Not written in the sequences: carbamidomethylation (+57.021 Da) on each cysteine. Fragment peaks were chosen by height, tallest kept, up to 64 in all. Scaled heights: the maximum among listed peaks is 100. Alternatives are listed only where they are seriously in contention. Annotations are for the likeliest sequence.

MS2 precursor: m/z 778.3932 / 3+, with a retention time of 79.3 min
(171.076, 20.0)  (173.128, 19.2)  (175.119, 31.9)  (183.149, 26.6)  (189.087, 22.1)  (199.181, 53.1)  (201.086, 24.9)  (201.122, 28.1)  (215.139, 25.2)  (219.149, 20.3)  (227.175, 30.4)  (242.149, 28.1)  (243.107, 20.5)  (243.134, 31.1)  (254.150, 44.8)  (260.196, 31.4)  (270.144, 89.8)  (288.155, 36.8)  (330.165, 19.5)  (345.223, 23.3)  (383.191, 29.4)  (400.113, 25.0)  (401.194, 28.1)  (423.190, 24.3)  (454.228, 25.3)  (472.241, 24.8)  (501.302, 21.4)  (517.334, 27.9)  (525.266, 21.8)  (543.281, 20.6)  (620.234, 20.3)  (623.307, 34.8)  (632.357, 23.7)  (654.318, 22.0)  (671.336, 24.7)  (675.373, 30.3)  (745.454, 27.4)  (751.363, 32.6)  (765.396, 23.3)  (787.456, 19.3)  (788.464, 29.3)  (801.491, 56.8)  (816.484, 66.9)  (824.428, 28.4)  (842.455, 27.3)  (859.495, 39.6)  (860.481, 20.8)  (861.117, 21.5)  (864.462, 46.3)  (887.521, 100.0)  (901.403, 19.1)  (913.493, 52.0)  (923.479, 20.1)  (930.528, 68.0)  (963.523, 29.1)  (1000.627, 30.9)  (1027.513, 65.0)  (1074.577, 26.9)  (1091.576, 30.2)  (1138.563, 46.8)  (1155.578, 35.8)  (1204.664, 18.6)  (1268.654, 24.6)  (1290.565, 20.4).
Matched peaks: 260.196 (y2 +IK) | 675.373 (y5 +DK[Carbamyl]E) | 788.464 (y6 +L) | 859.495 (y7 +A) | 930.528 (y8 +A) | 472.241 (b5) | 543.281 (b6 +A) | 671.336 (b7 +Q) | 901.403 (b9 +DD) | 1290.565 (b12 +FNQ) | 842.455 (y7-NH3) | 913.493 (y8-NH3) | 765.396 (y13-H2O(2+)) | 254.150 (b3-H2O) | 383.191 (b4-H2O) | 454.228 (b5-H2O) | 525.266 (b6-H2O) | 654.318 (b7-NH3) | 330.165 (internal SLE)
Sequences that fit:
* ASLEAAQDDFNQLAALDK[Carbamyl]EIK | 0.85
* ASLEAAQDDFNQLAALDKEIK[Carbamyl] | 0.05
Modified residues: carbamylation on K18
Calculated monoisotopic mass: 2332.1547 Da
Mass error: +1.3 ppm
Intensity explained: 28%
Cleavages seen: 10 of 20
Residues whose order the peaks leave open: A1-A5, F10-Q12, D17-E19, I20-K21

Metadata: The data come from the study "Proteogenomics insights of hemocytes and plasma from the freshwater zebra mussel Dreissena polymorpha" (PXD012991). The biological material was derived from Dreissena polymorpha. Proteins were cut into peptides with trypsin. Spectra from Q Exactive.